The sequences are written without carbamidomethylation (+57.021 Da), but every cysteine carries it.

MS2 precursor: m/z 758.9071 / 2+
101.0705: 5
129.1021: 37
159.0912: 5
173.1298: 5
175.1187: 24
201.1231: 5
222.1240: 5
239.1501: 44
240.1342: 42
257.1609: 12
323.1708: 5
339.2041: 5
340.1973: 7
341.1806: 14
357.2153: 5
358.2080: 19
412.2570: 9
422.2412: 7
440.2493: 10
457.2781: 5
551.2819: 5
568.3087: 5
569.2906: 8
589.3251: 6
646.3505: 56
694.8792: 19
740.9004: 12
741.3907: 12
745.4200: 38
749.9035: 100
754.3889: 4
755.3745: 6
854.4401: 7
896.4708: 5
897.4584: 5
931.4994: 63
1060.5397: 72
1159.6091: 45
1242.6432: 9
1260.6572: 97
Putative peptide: QKTVEWVGSLVDR (99%)
Mass error: -3.2 ppm | Cleavages seen: 9 of 12 | Precursor neutral mass: 1515.800 Da
Fragment ions: 749.90 precursor-H2O 2+, 1260.66 y11, 1060.54 y9, 931.50 y8, 646.35 y6, 1159.61 y10, 239.15 b2-H2O, 240.13 b2-NH3, 745.42 y7, 175.12 y1, 694.88 y12 2+, 358.21 b3, 341.18 b3-NH3, 257.16 b2, 440.25 b4-NH3, 1242.64 y11-H2O, 569.29 b5-NH3, 340.20 b3-H2O, 854.44 b7-NH3, 755.37 b6-NH3, 589.33 y5, 101.07 a1, 159.09 imm W, 457.28 b4, 201.12 internal-TV, 568.31 b5-H2O, 173.13 internal-TV-CO, 357.22 internal-VGSL, 754.39 b6-H2O

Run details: The origin of the sample is Homo sapiens. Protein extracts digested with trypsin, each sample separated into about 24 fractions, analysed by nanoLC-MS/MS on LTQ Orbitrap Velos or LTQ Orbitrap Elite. The peptides result from digestion with trypsin. Fragmentation technique: HCD.